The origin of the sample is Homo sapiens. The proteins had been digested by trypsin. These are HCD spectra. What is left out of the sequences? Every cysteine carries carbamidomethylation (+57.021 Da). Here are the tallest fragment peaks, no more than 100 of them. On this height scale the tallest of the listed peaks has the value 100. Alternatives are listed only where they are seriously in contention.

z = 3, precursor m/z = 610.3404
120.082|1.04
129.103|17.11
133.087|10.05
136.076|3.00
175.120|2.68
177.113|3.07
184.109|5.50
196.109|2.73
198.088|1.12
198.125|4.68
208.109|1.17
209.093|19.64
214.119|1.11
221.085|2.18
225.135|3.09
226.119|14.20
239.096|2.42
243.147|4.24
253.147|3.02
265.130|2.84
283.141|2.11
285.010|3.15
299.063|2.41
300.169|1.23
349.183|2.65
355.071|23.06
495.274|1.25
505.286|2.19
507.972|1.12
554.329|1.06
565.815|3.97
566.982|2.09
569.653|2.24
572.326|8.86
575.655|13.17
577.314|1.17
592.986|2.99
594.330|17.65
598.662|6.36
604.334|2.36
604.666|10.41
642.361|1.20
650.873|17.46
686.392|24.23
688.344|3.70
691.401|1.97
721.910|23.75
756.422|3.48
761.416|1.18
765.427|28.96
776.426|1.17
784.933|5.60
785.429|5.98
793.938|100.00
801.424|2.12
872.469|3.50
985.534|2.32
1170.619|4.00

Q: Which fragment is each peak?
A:
175.120 y1
225.135 b2-H2O
226.119 b2-NH3
243.147 b2
253.147 y4++
283.141 b3-NH3
300.169 b3
349.183 y3
505.286 y4
565.815 y11++
572.326 y18+++
594.330 y12++
604.334 precursor-H2O+++
604.666 precursor-NH3+++
642.361 b7
650.873 y13++
686.392 y14++
688.344 y6-NH3
721.910 y15++
756.422 y16-H2O++
765.427 y16++
784.933 y17-H2O++
785.429 y17-NH3++
793.938 y17++
801.424 y7-NH3
872.469 y8-NH3
1170.619 y12-NH3

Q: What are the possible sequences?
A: NKGSAALGGALALAERSSR (high)